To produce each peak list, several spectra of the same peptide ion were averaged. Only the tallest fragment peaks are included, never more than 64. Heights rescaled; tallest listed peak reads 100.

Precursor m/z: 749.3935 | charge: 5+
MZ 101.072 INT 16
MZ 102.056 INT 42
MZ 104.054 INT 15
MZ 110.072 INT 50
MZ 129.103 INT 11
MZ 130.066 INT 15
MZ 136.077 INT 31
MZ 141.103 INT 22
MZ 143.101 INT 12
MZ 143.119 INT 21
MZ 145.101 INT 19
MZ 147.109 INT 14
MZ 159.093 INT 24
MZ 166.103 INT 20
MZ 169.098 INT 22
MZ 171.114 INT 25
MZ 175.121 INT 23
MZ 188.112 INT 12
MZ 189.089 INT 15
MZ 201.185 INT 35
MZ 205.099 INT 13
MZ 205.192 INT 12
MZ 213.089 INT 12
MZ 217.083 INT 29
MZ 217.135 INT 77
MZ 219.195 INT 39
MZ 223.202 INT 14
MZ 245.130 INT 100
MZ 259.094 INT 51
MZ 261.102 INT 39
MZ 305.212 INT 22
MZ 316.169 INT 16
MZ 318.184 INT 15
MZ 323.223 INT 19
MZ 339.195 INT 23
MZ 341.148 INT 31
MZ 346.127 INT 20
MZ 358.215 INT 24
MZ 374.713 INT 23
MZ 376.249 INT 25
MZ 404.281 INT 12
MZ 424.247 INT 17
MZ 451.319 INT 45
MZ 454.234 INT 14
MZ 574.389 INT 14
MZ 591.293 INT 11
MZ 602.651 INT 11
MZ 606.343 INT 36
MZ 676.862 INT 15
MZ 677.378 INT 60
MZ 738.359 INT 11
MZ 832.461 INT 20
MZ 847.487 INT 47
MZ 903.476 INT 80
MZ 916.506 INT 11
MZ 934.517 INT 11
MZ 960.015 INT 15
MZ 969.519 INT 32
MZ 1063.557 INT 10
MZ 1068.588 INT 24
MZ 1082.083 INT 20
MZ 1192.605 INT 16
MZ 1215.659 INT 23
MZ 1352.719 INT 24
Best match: [+304.2054]-ATEAAVSEEFGLAPFLPDQIHFVHSQELLSR (0.99)
Modifications: an iTRAQ 8-plex tag on the N-terminus | Chemical formula: C163[13C]7H260N43[15N]O51 | Explained intensity: 67% | Cleavages seen: 16 of 30 | Protein: Aspartate--ammonia ligase (asnA, P00963) | Position in protein: 146-176 | Protein's organism: Escherichia coli | Stretches of unproven order: T2-E3, A5-V6, F10-A13, P14-F15, P17-I20, S25-S30
Peaks accounted for: 245.130 -> y2-NH3+ | 903.476 -> y15++ | 677.378 -> b4+ | 259.094 -> EE internal | 110.072 -> imm(H) | 847.487 -> b6+ | 102.056 -> imm(E) | 606.343 -> b3+ | 969.519 -> y8+ | 341.148 -> PDQ internal | 217.083 -> SE internal | 376.249 -> b1+ | 171.114 -> AV internal | 1352.719 -> y11+ | 1068.588 -> y9+ | 358.215 -> y3-NH3+ | 175.121 -> y1+ | 1215.659 -> y10+ | 305.212 -> cleaved tag | 141.103 -> AP-CO internal | 169.098 -> AP internal | 143.119 -> AV-CO internal | 1082.083 -> y18++ | 346.127 -> SEE internal | 832.461 -> y7+ | 1192.605 -> b9+ | 101.072 -> imm(Q) | 316.169 -> APF internal | 960.015 -> y16++ | 189.089 -> SE-CO internal | 676.862 -> y11++ | 318.184 -> FGL internal | 454.234 -> LPDQ internal | 205.099 -> FG internal | 213.089 -> PD internal | 591.293 -> PDQIH internal | 738.359 -> PDQIHF internal | 934.517 -> b7+ | 916.506 -> b7-H2O+ | 602.651 -> y15+++ | 1063.557 -> b8+

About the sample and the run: Organism(s): Escherichia coli. Spectra were acquired by HCD fragmentation.